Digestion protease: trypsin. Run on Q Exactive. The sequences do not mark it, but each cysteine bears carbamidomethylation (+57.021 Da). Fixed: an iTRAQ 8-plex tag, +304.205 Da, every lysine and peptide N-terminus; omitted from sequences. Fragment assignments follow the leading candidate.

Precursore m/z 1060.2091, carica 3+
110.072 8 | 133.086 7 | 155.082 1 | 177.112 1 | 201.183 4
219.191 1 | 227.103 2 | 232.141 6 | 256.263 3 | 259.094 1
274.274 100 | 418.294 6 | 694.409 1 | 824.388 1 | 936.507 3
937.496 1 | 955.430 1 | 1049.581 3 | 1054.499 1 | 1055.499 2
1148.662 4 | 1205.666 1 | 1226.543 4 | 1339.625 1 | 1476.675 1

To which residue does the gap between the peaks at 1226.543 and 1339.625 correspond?
Observed 113.082, residue mass 113.084, matched to leucine or isoleucine (L/I).

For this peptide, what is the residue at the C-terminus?
Arginine, written R.

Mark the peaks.
232.141,y2
824.388,y8
955.430,y9
1054.499,y10
1226.543,y12
1339.625,y13
1476.675,y14
418.294,b1
694.409,b3
936.507,b5
1049.581,b6
1148.662,b7
1205.666,b8
110.072,immonium H

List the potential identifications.
LFENQLVGPESIAHIGDVMFTGTADGR (99%)

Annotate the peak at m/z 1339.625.
The m/z 1339.625 peak is y13, meaning the last 13 residues (IGDVMFTGTADGR), charge 1+.